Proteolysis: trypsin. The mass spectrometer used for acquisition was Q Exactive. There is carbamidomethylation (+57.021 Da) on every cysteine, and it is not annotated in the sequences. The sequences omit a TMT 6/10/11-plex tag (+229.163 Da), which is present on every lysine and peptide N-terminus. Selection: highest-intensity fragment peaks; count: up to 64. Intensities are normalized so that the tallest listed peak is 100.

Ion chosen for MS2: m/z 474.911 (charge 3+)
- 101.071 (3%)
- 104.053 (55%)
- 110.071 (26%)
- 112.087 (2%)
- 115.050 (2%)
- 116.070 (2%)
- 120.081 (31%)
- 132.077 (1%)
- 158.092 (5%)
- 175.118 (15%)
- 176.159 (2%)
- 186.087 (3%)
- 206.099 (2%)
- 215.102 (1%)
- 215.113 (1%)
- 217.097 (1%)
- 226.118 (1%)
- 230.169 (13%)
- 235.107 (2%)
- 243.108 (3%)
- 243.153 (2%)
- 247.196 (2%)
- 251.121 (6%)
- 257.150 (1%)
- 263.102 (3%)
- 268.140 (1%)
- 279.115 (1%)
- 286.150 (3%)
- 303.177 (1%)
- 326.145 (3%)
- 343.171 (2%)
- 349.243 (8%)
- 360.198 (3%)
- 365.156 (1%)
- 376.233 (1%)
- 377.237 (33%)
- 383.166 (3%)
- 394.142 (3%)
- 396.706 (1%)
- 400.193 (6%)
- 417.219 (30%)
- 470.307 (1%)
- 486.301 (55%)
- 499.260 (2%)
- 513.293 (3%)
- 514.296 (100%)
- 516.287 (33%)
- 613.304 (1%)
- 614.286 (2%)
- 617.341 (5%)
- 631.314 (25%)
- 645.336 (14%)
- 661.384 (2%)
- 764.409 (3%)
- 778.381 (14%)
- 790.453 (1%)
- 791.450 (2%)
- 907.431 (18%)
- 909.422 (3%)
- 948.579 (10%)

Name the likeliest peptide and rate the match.
FHMFDVGGQR (0.99)

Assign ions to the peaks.
514.30 b(2), 486.30 a(2), 104.05 imm(M), 377.24 b(1), 516.29 y(5), 120.08 imm(F), 417.22 y(4), 110.07 imm(H), 631.31 y(6), 907.43 b(5), 175.12 y(1), 778.38 y(7), 645.34 b(3), 230.17 whole tag, 349.24 a(1), 400.19 y(4)-17, 251.12 int. MF-28, 617.34 a(3), 158.09 y(1)-17, 101.07 imm(Q), 243.11 int. GGQ, 360.20 y(3), 263.10 int. FD, 286.15 y(2)-17, 909.42 y(8), 394.14 int. MFD, 186.09 int. GQ, 112.09 imm(R-17), 343.17 y(3)-17, 499.26 y(5)-17, 614.29 y(6)-17, 115.05 int. GG, 235.11 int. FD-28, 303.18 y(2), 396.71 b(4)^2+, 215.10 int. DV, 279.12 int. MF, 613.30 y(6)-18

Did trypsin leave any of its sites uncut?
Missed sites: 0.